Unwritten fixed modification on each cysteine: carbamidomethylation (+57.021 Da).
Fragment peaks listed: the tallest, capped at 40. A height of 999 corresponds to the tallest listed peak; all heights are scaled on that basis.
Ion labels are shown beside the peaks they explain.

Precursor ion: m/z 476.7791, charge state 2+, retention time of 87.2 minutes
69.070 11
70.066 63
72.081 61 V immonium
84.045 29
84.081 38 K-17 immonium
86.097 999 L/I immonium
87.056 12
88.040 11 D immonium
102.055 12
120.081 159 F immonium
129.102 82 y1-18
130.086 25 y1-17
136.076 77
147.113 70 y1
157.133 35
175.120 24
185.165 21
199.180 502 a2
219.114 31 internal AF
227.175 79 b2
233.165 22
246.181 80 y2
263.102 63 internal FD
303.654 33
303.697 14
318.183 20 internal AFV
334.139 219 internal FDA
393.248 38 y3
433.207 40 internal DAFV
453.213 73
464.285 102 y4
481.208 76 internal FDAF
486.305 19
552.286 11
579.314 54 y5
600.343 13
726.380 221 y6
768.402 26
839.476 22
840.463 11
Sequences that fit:
1. LIFDAFVK (near certain, 99%)
Mods: none | Formula: C48H73N9O11 | Bonds covered: 6 of 7 | Protein match: TetR/AcrR family transcriptional regulator (IGS65_005690, A0AAX1JZV8) | Protein positions: 14-21 | Precursor neutral mass: 951.544 Da | Residues the ladder does not order: none

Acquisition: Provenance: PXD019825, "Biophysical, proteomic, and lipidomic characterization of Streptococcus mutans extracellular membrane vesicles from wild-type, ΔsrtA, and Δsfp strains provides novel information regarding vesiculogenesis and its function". Source species: Streptococcus mutans serotype C. Recorded for this sample: material: cytoplasmic membrane; medium: Terleckyj defined medium; genotype: wild type. Enzymatic digestion was performed using trypsin. Instrument of acquisition: Q Exactive HF.